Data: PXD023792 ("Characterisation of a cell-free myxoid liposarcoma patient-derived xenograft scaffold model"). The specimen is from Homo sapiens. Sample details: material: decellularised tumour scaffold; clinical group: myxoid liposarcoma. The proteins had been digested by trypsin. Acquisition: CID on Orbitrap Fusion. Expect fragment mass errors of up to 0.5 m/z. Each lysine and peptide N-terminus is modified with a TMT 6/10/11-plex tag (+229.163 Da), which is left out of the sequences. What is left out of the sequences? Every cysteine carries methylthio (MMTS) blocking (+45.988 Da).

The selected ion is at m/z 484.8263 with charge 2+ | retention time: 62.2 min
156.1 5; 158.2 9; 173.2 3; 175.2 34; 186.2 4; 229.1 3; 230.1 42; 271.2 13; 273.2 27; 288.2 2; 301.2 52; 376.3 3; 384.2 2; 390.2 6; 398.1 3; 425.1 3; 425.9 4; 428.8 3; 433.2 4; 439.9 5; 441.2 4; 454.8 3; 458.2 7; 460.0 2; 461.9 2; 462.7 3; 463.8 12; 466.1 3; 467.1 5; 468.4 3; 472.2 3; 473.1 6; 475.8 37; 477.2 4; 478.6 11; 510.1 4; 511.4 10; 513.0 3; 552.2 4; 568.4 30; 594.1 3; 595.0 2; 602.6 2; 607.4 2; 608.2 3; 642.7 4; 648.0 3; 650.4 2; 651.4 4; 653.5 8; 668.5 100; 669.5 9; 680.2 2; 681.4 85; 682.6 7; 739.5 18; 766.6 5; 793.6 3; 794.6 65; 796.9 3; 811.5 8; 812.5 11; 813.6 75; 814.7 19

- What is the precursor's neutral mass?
  967.638 Da = 2 × (m/z − 1.00728).

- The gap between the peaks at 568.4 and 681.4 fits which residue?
  The match is leucine or isoleucine (L/I): gap 113.0, residue mass 113.1.

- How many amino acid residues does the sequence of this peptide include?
  The peptide is 7 residues long.

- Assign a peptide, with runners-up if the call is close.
  1. APLGLLR - 0.98

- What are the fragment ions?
  * 175.2 = y1
* 230.1 = y4^2
* 271.2 = y2-17
* 273.2 = a1
* 288.2 = y2
* 301.2 = b1
* 384.2 = y3-17
* 458.2 = y4
* 475.8 = precursor-18^2
* 511.4 = b3
* 568.4 = b4
* 650.4 = y6-18
* 651.4 = y6-17
* 653.5 = a5
* 668.5 = y6
* 669.5 = y6 13C
* 681.4 = b5
* 682.6 = b5 13C
* 766.6 = a6
* 794.6 = b6

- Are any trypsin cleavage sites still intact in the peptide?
  None.